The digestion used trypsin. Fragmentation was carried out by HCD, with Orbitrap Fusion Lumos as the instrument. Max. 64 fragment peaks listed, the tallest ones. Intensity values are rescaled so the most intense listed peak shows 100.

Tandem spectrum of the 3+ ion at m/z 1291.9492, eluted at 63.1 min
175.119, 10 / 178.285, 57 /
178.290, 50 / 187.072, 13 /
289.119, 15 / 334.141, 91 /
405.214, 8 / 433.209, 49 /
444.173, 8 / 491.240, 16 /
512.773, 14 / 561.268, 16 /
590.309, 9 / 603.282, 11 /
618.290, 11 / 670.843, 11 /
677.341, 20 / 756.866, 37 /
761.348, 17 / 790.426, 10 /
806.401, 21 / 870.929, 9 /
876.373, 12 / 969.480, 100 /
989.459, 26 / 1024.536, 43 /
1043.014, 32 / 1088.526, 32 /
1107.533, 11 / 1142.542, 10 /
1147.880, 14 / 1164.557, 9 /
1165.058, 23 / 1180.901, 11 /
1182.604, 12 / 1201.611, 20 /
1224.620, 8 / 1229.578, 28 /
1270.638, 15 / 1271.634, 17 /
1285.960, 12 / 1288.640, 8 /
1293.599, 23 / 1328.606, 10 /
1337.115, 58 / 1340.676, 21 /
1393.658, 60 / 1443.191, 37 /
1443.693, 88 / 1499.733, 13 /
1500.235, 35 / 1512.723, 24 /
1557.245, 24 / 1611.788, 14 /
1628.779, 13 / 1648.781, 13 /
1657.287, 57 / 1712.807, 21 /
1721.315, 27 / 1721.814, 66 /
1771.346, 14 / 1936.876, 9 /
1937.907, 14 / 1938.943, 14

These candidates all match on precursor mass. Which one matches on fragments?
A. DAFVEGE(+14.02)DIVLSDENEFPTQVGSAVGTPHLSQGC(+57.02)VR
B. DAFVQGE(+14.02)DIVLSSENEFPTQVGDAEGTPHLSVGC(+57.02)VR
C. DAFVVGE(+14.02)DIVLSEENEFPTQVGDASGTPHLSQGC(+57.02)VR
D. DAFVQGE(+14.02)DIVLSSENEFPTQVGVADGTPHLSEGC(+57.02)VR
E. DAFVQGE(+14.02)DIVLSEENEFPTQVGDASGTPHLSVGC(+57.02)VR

DAFVQGE(+14.02)DIVLSEENEFPTQVGDASGTPHLSVGC(+57.02)VR, candidate E.

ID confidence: highly likely
Assignments: y1 175.119; b2 187.072; b3 334.141; a4 405.214; b4 433.209; internal QGE(+14.02)D 444.173; y4 491.240; y9²⁺ 512.773; b5 561.268; y5 590.309; b6 618.290; y13²⁺ 670.843; y6 677.341; y15²⁺ 756.866; b7 761.348; y7 790.426; y16²⁺ 806.401; b8 876.373; y19²⁺ 969.480; b9 989.459; y9 1024.536; y20²⁺ 1043.014; b10 1088.526; y21²⁺ 1107.533; y22²⁺ 1164.557; y22²⁺ iso1 1165.058; y33³⁺ 1180.901; y11 1182.604; b11 1201.611; b12-H2O 1270.638; b12-H2O iso1 1271.634; b12 1288.640; y24²⁺ 1293.599; y25-NH3²⁺ 1328.606; y25²⁺ 1337.115; y13 1340.676; y26²⁺ 1393.658; y27²⁺ 1443.191; y27²⁺ iso1 1443.693; y28²⁺ 1499.733; y28²⁺ iso1 1500.235; y15 1512.723; y29²⁺ 1557.245; y16 1611.788; y30²⁺ 1628.779; y31-NH3²⁺ 1648.781; y31²⁺ 1657.287; y32-NH3²⁺ 1712.807; y32²⁺ 1721.315; y32²⁺ iso1 1721.814; b17 1936.876